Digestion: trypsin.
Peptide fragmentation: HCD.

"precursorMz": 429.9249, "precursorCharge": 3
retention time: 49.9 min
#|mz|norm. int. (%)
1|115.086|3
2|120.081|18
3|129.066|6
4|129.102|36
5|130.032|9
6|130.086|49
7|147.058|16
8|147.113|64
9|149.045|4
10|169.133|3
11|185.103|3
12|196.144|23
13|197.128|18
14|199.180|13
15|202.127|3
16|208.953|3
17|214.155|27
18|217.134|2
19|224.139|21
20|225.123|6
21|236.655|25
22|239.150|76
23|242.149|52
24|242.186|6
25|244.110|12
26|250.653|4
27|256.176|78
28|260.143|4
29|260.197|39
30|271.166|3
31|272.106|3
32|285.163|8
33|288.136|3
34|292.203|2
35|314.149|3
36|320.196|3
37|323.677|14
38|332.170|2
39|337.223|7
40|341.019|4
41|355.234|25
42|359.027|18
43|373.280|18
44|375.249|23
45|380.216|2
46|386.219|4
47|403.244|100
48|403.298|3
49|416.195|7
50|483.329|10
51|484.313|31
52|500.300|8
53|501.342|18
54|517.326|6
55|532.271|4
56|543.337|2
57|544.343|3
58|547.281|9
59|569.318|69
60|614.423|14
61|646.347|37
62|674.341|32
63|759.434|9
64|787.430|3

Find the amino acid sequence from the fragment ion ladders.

At charge 3+, a precursor m/z of 429.9249 gives a neutral mass of 1286.753 Da.

From a start of water plus a proton (19.018), the y ions read from the C-terminal end:
y1 147.113: +128.095 = K
y2 260.197: +113.084 = L/I
y3 373.280: +113.083 = L/I
y4 501.342: +128.062 = Q
y5 614.423: +113.081 = L/I
MH+ exceeds the last y ion by 673.34, corresponding to a gap, left open

b ladder, starting at 1.007 for a proton, read from the N-terminus:
b2 256.176: +255.169 = tentatively R + V, order unknown
b3 403.244: +147.068 = F
b4 500.300: +97.056 = P
b? 674.341: +174.041 = a gap, left open
b? 787.430: +113.089 = L/I

Result: [gap 255.169]FP[gap 174.041]LQLLK, incomplete where a mass is shown. Read L as L or I.

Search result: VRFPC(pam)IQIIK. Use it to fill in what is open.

VR accounts for the 255.169 gap (calc. 255.170).
C(pam) accounts for the 174.041 gap (calc. 174.046).
The peptide's calculated mass is 1286.753 Da.

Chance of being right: 90%
Fragment ions:
147.113 → y1
260.197 → y2
373.280 → y3
501.342 → y4
614.423 → y5
256.176 → b2
403.244 → b3
202.127 → b3 2+
500.300 → b4
250.653 → b4 2+
674.341 → b5
787.430 → b6
129.102 → y1-H2O
130.086 → y1-NH3
242.186 → y2-H2O
483.329 → y4-H2O
484.313 → y4-NH3
239.150 → b2-NH3
120.081 → b2-NH3 2+
386.219 → b3-NH3
375.249 → a3
646.347 → a5
759.434 → a6
214.155 → int(IQ-CO)
242.149 → int(IQ)
244.110 → int(PC(pam)-CO)
260.143 → int(C(pam)I-CO)
272.106 → int(PC(pam))
288.136 → int(C(pam)I)
355.234 → int(IQI)
416.195 → int(C(pam)IQ)